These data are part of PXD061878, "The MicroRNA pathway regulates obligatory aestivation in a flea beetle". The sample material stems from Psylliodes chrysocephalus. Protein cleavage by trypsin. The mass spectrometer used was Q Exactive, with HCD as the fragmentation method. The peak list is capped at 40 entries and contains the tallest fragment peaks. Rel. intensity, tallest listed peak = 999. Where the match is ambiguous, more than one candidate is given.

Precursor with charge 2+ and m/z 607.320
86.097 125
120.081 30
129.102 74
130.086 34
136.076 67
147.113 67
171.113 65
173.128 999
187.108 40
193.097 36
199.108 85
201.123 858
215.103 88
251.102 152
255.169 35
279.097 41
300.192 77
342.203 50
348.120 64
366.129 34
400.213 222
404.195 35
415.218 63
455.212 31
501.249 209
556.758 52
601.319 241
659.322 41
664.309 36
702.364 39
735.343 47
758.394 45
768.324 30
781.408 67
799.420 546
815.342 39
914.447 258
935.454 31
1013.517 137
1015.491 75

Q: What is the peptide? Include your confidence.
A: SLVDPTPDLEK, probability 99%

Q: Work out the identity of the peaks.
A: a2 = 173.13 | b2 = 201.12 | y7 = 799.42 | y8 = 914.45 | y5 = 601.32 | y7++ = 400.21 | y9 = 1013.52 | imm L/I = 86.10 | internal-VD = 215.10 | internal-PT = 199.11 | b3 = 300.19 | y1-H2O = 129.10 | y1 = 147.11 | y7-H2O = 781.41 | internal-PT-CO = 171.11 | b4 = 415.22 | internal-VD-CO = 187.11 | y6 = 702.36 | y1-NH3 = 130.09 | internal-PDLE = 455.21
Probably co-isolated: DYSLAYPPC[Carbamidomethyl]K (2+, m/z 607.28): b2 = 279.10 | b3 = 366.13 | y3 = 404.20 | y4 = 501.25 | y5 = 664.31